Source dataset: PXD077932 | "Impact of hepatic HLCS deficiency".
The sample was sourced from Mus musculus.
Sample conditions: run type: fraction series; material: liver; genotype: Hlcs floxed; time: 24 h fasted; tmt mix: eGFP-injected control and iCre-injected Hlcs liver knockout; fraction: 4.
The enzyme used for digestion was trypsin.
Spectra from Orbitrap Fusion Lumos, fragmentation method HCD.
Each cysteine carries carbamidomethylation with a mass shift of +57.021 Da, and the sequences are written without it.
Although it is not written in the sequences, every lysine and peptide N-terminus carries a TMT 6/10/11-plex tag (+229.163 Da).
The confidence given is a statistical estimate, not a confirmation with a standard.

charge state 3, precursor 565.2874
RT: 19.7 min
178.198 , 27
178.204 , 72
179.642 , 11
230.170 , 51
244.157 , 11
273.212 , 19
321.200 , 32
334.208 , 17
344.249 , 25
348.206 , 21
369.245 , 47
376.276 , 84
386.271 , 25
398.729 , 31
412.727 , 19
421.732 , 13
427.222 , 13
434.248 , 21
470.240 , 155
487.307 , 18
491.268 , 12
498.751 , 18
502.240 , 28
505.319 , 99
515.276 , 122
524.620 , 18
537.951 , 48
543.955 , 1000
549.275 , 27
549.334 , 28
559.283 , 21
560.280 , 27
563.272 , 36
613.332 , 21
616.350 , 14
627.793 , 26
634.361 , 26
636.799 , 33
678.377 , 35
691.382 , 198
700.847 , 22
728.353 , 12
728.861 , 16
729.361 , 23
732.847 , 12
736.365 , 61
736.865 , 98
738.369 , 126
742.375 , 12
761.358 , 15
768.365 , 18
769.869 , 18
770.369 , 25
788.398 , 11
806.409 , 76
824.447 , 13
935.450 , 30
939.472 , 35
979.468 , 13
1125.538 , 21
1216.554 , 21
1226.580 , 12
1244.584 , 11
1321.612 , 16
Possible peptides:
#1 RPM[Oxidation]EEDGEEK, probability 99%
Calculated mass: 1692.8394 Da | Share of listed intensity explained: 55% | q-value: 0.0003 | Source protein: Interleukin enhancer-binding factor 3 (Ilf3, Q9Z1X4) | Taxon: Mus musculus | Measured neutral mass: 1692.840 Da | Order not shown by the fragments: P2-E4
What each peak is: whole tag 230.170, y_2-H2O²⁺ 244.157, y_1 376.276, b_1 386.271, y_2-H2O 487.307, b_6²⁺ 502.240, y_2 505.319, prec-CH4SO³⁺ 543.955, prec-H2O³⁺ 559.283, b_3-NH3 613.332, y_3-H2O 616.350, y_3 634.361, y_4 691.382, b_4-NH3 742.375, y_5-H2O 788.398, y_5 806.409, b_5-CH4SO 824.447, y_6 935.450, b_6-CH4SO 939.472, b_8-CH4SO 1125.538, y_9-CH4SO 1244.584